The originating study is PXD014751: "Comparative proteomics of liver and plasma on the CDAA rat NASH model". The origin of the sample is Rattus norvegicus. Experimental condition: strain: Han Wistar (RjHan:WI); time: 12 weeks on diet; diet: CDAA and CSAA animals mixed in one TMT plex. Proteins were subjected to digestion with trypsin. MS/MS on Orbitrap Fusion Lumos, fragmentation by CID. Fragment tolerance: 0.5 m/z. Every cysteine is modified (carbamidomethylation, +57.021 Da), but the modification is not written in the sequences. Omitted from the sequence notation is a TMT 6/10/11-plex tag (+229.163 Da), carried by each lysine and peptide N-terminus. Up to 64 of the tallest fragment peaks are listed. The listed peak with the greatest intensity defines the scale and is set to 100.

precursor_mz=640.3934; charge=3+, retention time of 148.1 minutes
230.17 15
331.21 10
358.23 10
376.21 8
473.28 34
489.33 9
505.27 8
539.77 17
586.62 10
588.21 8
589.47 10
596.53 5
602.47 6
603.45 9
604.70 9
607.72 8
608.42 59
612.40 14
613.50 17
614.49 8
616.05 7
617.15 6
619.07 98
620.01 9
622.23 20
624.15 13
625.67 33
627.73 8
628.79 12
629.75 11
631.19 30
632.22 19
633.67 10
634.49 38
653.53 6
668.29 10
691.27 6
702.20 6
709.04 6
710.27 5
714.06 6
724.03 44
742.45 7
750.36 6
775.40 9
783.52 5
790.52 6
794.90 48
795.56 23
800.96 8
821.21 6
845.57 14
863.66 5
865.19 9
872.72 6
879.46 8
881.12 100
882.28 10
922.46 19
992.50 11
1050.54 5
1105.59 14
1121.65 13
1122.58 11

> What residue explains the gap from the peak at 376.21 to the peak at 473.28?
Here the gap is 97.07, a match for proline (P) with its residue mass of 97.05.

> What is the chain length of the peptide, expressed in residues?
10 residues in total.

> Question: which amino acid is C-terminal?
Lysine, symbol K.

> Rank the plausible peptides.
TPWQVTFKPK - 0.99

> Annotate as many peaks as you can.
ion	m/z
b1	331.21
y1-18	358.23
y1	376.21
y2	473.28
y4^2	489.33
y5^2	539.77
y6^2	589.47
prec-18^3	634.49
y7^2	653.53
b8^2	724.03
b4	742.45
y9^2	794.90

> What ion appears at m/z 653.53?
What appears at m/z 653.53 is y7^2, namely the last 7 residues (QVTFKPK), charge 2+.

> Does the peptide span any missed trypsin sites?
None were missed.

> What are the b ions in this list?
b1, b4 and b8.